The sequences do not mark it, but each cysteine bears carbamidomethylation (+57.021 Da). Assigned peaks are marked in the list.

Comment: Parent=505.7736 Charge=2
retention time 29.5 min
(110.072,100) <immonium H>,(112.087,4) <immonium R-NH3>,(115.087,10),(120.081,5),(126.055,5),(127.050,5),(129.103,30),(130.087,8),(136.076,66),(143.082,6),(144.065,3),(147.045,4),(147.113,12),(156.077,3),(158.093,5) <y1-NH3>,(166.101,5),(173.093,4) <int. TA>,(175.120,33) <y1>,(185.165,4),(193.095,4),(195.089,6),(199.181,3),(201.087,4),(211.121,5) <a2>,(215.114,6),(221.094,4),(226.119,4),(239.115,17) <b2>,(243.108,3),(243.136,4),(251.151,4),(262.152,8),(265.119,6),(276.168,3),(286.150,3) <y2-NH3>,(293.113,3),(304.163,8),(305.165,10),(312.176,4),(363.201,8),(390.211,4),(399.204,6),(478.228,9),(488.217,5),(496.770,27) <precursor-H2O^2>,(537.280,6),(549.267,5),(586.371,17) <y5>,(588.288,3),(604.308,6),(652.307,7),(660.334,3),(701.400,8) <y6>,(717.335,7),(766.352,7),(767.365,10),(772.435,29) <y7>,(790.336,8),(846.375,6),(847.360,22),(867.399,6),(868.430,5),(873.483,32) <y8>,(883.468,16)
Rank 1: HTADALVQR
Match probability: 99%
Could also be: n/a
Calculated monoisotopic mass: 1009.5305 Da | Intensity explained: 42% | Bond coverage: 5 of 8 | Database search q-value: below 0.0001 | Protein match: GATOR complex protein MIOS (A0A8R2QTC1) | Residues: 647-655 | Species: Bombyx mori | Precursor neutral mass: 1009.533 Da | Order taken from the database: A5-Q8

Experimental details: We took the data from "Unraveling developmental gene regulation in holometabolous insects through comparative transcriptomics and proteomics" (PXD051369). The analysed material came from Bombyx mori. Sample details: material: whole animal; time: pupa, day 3 post-pupation; stage: pupa. Digestion protease: trypsin. Fragmentation was carried out by HCD, with Orbitrap Exploris 480 as the instrument.